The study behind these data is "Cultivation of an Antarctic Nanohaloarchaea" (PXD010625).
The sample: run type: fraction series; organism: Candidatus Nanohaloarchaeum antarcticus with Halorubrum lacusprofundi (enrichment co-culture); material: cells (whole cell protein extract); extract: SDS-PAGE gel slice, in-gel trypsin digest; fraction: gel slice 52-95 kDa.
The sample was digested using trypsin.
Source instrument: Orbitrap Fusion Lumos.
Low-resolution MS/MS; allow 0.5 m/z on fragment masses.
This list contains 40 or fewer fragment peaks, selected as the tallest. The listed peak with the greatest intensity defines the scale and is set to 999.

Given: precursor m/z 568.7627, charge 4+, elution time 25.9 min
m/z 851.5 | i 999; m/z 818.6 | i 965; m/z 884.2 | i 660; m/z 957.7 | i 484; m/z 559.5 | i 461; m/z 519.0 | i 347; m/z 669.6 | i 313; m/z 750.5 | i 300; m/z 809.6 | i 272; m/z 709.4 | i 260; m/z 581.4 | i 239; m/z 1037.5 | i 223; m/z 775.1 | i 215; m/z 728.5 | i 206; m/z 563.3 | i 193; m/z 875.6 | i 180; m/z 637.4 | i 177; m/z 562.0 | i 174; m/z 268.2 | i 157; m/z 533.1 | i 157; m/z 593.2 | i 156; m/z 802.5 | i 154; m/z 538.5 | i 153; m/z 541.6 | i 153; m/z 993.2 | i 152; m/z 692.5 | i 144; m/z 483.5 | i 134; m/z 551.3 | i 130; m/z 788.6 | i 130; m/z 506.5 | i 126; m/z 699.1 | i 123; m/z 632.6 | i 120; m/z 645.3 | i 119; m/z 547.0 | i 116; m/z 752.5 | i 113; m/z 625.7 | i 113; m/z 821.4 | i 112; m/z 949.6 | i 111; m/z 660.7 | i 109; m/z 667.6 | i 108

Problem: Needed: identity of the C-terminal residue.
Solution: The residue is lysine (K).

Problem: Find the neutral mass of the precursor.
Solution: 2271.022 Da, which is the difference m/z − 1.00728 multiplied by 4.

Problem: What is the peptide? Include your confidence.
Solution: {"LSSAFMSNTNHEEDQPSHLK": 0.99}

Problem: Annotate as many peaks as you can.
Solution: b5 at 506.5, y5 at 581.4, b6 at 637.4, b12++ at 660.7, y11++ at 667.6, y6-NH3 at 692.5, y6 at 709.4, y13++ at 775.1, y14-H2O++ at 809.6, y14++ at 818.6, b8-NH3 at 821.4, y15++ at 884.2, y16++ at 957.7, y17++ at 993.2

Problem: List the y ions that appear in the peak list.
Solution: y5, y6, y11, y13, y14, y15, y16 and y17.

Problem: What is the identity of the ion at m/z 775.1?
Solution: Ion: y13++. m/z: 775.1. Corresponds to the last 13 residues (NTNHEEDQPSHLK), charge 2+.

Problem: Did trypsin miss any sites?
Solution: No missed sites.

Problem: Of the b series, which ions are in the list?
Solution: b5, b6 and b12.